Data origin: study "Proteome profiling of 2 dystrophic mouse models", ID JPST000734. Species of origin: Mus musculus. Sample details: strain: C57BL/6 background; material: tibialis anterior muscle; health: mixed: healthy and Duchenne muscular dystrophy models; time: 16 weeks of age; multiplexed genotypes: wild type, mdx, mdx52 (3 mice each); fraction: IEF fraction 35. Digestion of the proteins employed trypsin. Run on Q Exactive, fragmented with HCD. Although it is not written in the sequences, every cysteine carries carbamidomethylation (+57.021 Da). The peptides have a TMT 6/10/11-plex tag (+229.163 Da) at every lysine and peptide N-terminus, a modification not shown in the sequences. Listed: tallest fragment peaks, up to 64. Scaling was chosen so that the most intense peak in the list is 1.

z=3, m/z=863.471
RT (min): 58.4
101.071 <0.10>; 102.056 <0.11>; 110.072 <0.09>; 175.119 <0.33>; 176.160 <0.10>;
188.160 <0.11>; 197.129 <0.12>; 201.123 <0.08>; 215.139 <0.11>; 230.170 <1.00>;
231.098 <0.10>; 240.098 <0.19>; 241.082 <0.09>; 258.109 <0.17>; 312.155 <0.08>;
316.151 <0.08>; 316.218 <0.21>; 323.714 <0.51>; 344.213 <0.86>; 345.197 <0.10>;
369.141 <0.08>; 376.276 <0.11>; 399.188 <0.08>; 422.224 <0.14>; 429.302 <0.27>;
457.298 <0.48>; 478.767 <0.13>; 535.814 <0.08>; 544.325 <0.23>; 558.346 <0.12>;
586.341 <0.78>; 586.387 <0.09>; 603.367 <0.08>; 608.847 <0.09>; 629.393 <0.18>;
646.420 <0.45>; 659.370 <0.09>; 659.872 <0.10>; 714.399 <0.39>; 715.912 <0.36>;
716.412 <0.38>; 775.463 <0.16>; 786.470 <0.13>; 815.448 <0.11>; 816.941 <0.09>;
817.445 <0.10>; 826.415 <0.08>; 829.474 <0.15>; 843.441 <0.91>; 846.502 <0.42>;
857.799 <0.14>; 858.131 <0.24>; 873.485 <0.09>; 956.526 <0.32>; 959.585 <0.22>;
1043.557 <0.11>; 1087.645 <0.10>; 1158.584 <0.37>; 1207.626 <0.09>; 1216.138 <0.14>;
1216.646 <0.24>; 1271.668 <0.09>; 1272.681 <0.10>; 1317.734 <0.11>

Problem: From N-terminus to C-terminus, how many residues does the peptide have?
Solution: Its length is 19 residues.

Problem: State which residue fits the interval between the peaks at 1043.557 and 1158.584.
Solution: They sit 115.027 apart, and that matches aspartate (D) (residue mass 115.027).

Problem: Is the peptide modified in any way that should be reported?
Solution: Yes. Mods: deamidation on Q3.

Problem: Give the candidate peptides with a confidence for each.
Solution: NLQ(deam)QEISDLTEQIAEGGKR
Conf.: very strong, 98%

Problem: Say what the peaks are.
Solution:
| m/z | ion |
|---|---|
| 101.071 | imm(Q) |
| 102.056 | imm(E) |
| 175.119 | y1 |
| 197.129 | int. LT-H2O |
| 201.123 | int. IS |
| 215.139 | int. LT |
| 230.170 | cleaved tag |
| 231.098 | int. TE |
| 258.109 | int. Q(deam)Q |
| 316.151 | int. ISD |
| 316.218 | a1 |
| 323.714 | y4(2+) |
| 344.213 | b1 |
| 429.302 | a2 |
| 457.298 | b2 |
| 535.814 | y8-NH3(2+) |
| 544.325 | y8(2+) |
| 558.346 | a3 |
| 586.341 | b3 |
| 608.847 | y9(2+) |
| 629.393 | y4-NH3 |
| 646.420 | y4 |
| 659.370 | y10(2+) |
| 659.872 | y10(2+) 13C |
| 714.399 | b4 |
| 715.912 | y11(2+) |
| 716.412 | y11(2+) 13C |
| 775.463 | y5 |
| 815.448 | a5 |
| 816.941 | y13(2+) |
| 817.445 | y13(2+) 13C |
| 826.415 | b5-NH3 |
| 829.474 | y6-NH3 |
| 843.441 | b5 |
| 846.502 | y6 |
| 857.799 | p-NH3(3+) |
| 858.131 | p-NH3(3+) 13C |
| 873.485 | y14(2+) |
| 956.526 | b6 |
| 959.585 | y7 |
| 1043.557 | b7 |
| 1087.645 | y8 |
| 1158.584 | b8 |
| 1271.668 | b9 |
| 1272.681 | b9 13C |
| 1317.734 | y10 |

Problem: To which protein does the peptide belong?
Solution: Myosin-2 (Myh2, G3UW82), residues 1511 to 1529 (other genes whose proteins hold it: 1).

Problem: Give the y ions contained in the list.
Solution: y1, y4, y5, y6, y7, y8, y9, y10, y11, y13 and y14.